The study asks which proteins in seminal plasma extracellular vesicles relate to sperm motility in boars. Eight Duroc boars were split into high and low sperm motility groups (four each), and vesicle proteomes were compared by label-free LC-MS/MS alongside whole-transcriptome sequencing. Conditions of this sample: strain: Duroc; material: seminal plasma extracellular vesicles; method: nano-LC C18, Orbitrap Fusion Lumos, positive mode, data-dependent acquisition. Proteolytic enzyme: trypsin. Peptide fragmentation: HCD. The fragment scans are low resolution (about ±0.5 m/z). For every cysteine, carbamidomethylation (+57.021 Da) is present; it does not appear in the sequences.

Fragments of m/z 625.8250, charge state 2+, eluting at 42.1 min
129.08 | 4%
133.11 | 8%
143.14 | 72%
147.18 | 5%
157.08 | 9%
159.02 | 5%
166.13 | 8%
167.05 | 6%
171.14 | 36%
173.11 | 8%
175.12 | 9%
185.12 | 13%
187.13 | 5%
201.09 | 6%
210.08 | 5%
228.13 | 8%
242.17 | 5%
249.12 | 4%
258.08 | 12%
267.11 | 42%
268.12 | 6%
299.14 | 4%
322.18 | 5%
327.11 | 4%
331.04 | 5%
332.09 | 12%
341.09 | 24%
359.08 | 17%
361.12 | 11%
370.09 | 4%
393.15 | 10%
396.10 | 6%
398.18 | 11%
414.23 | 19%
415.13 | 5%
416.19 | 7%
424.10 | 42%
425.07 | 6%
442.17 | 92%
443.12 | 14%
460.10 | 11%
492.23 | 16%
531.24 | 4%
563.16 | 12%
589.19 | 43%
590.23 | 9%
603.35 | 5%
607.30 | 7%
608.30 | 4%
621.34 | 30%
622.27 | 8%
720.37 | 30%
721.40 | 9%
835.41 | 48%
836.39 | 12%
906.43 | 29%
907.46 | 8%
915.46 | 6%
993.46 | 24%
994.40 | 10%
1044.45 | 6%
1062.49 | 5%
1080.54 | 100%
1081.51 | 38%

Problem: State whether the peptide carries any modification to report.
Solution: The answer is no.

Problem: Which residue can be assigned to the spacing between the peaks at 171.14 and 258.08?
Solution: The two peaks differ by 86.94; this matches serine (S), residue mass 87.03.

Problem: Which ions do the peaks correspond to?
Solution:
  1080.54 y10
  143.14 a2
  835.41 y7
  1081.51 y10+i
  171.14 b2
  720.37 y6
  621.34 y5
  906.43 y8
  993.46 y9
  492.23 y4
  836.39 y7+i
  258.08 b3
  398.18 b5-H2O
  994.40 y9+i
  393.15 y3
  721.40 y6+i
  907.46 y8+i
  166.13 y1
  622.27 y5+i
  416.19 b5
  322.18 y2
  603.35 y5-H2O
  1062.49 y10-H2O
  327.11 b4-H2O
  531.24 b6

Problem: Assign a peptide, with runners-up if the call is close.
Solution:
  AVSSADVEVARF, firm, 99%

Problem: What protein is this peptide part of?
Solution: BAR/IMD domain-containing adapter protein 2 (A0A480K796), residues 539 to 550 (shared; other genes: 1).

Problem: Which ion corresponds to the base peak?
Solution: The peak at m/z 1080.54 belongs to y10, i.e. the last 10 residues (SSADVEVARF), charge 1+.